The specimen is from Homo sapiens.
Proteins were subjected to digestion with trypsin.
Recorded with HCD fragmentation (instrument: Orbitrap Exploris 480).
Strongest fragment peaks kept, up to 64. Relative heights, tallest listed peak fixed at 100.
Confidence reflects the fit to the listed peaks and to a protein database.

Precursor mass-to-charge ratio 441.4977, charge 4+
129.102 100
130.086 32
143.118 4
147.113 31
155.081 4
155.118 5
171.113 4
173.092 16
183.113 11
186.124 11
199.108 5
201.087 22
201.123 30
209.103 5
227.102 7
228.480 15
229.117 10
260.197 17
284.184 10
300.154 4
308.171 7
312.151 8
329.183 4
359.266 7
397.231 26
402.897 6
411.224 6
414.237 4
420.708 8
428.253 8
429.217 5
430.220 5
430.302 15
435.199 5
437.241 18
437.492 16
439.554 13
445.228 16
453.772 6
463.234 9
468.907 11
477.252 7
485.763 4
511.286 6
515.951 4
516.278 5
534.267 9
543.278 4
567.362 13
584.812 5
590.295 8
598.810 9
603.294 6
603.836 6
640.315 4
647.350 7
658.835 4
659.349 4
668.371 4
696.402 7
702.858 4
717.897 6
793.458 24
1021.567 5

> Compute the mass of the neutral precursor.
1761.962 Da, from (m/z − 1.00728) × 4.

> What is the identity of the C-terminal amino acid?
It is lysine (K).

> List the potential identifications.
KAEVEGKDLPEHAVLK
Confidence in the match: 99%

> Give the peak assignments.
129.10 (y1-H2O); 130.09 (y1-NH3); 143.12 (int AV-CO); 147.11 (y1); 171.11 (int AV); 173.09 (int AE-CO); 183.11 (b2-NH3); 186.12 (int GK); 199.11 (int PE-CO); 201.09 (int AE); 201.12 (int EV-CO); 209.10 (int HA); 227.10 (int PE); 229.12 (int EV); 260.20 (y2); 284.18 (y5++); 300.15 (int AEV); 308.17 (int HAV); 312.15 (b3-NH3); 329.18 (b3); 359.27 (y3); 397.23 (y7++); 402.90 (y11+++); 411.22 (b4-NH3); 414.24 (int VEGK); 420.71 (b8-NH3++); 428.25 (b4); 429.22 (b8++); 430.30 (y4); 435.20 (int PEHA); 437.24 (precursor-NH3++++); 437.49 (precursor-NH3++++ isotope); 445.23 (b12+++); 453.77 (y8++); 468.91 (b13+++); 477.25 (b9-NH3++); 485.76 (b9++); 511.29 (y9++); 534.27 (int PEHAV); 567.36 (y5); 590.30 (b11-NH3++); 598.81 (b11++); 647.35 (int PEHAVL); 658.84 (b12-NH3++); 668.37 (y12++); 696.40 (y6); 702.86 (b13++); 717.90 (y13++); 793.46 (y7); 1021.57 (y9)